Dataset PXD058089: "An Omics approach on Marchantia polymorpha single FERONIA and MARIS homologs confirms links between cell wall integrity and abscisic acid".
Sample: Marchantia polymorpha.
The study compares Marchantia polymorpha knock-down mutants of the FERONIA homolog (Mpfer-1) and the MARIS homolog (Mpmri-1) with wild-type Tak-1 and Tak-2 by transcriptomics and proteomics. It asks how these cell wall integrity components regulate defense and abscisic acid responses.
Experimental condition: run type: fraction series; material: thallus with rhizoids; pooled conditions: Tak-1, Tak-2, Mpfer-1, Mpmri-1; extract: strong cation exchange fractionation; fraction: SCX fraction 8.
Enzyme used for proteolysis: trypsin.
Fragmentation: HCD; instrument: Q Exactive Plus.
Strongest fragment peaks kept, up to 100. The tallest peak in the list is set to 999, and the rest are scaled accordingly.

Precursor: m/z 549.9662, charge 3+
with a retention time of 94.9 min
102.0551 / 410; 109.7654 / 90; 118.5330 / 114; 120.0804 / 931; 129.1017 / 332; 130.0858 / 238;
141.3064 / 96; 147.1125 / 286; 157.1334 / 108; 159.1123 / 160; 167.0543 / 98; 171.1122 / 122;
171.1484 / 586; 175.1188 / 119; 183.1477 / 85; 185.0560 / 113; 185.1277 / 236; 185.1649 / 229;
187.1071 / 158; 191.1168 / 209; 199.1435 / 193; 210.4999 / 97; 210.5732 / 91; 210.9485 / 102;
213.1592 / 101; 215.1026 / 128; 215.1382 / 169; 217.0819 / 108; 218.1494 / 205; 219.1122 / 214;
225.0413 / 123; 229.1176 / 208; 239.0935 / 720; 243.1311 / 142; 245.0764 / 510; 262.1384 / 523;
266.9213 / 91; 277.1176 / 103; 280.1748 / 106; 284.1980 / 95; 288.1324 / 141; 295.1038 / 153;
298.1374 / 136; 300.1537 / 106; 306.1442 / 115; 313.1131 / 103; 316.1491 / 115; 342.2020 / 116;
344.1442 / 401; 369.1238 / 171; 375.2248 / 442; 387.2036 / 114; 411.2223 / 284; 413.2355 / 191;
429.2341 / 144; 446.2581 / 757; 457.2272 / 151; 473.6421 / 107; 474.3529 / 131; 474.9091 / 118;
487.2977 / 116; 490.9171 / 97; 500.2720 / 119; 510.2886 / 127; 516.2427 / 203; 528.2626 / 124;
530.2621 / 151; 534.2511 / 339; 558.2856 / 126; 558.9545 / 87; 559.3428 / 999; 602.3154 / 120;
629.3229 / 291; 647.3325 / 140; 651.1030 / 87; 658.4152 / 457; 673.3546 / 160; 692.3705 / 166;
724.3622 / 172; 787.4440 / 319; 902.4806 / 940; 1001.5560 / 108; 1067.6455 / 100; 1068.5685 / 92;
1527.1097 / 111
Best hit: FASVELVDEVIALDK
ID confidence: 99%
Bond coverage: 12 of 14
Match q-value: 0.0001
Protein match: serine--tRNA ligase (AXG93_1842s1150, A0A176WFL7)
Measured neutral mass: 1646.877 Da
Order not shown by the fragments: F1-A2, V4-E5
Fragment assignments: immonium E (102.0551), immonium F (120.0804), y1-H2O (129.1017), y1-NH3 (130.0858), y1 (147.1125), int IA-CO (157.1334), int SV-CO (159.1123), int IA (185.1277), int LV-CO (185.1649), int SV (187.1071), a2 (191.1168), int LV (213.1592), int VD (215.1026), int EL-CO (215.1382), int DE-CO (217.0819), b2 (219.1122), int VE (229.1176), int EL (243.1311), int DE (245.0764), y2 (262.1384), y5²⁺ (280.1748), int VIA (284.1980), b3-H2O (288.1324), int SVE-H2O (298.1374), int ALD (300.1537), b3 (306.1442), int SVE (316.1491), int VEL (342.2020), int VDE (344.1442), y3 (375.2248), b4-H2O (387.2036), int EVIA (413.2355), y4-NH3 (429.2341), y4 (446.2581), int ELVD (457.2272), b5-H2O (516.2427), b5 (534.2511), y5 (559.3428), b6-H2O (629.3229), b6 (647.3325), y6 (658.4152), y7 (787.4440), y8 (902.4806), y9 (1001.5560)